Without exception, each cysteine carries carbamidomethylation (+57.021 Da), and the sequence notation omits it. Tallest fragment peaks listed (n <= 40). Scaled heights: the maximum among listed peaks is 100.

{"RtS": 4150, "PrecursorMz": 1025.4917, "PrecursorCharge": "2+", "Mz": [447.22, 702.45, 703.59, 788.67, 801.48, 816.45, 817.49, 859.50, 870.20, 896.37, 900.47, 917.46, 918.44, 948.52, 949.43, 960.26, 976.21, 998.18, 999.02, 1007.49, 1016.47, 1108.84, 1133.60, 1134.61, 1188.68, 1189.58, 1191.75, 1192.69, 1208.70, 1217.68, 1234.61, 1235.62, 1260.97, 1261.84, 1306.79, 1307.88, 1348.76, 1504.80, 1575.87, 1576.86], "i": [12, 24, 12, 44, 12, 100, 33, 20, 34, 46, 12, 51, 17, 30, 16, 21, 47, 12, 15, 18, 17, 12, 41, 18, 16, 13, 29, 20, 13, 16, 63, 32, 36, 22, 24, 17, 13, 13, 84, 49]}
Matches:
1) VPDYPGDDGSVFVRPSTEL | firm, 99%
Elemental formula: C91H136N22O32
Monoisotopic mass: 2048.9691 Da
Mass error: -0.1 ppm
Matched intensity: 48%
Protein match: Prostaglandin G/H synthase 1 (Ptgs1, Q63921)
Protein's organism: Rattus norvegicus
Order taken from the database: P2-D3, P5-D7, G9-V11, P15-E18
Peak identities:
702.45  y6
801.48  y7
948.52  y8
1191.75  y11
1306.79  y12
1575.87  y15
788.67  y15^2+
870.20  y16^2+
976.21  y18^2+
859.50  b8
1348.76  b13
1504.80  b14
960.26  b18^2+
447.22  a4
1016.47  precursor-H2O^2+
703.59  y6 iso1
949.43  y8 iso1
1192.69  y11 iso1
1307.88  y12 iso1
1576.86  y15 iso1

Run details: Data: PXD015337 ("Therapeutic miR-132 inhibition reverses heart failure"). Source organism: Rattus norvegicus. Membrane protein extraction (Mem-PER kit), urea/thiourea denaturation, DTT/iodoacetamide, acetone precipitation, trypsin digestion, C18 cleanup; nanoLC 2 h gradient, Orbitrap Fusion Lumos, CID MS2 in ion trap; each sample injected twice. Recorded for this sample: material: neonatal rat cardiomyocytes, membrane protein fraction. Enzymatic digestion was performed using trypsin. These spectra were measured on Orbitrap Fusion Lumos. Fragment masses are of low resolution, good to about 0.5 m/z.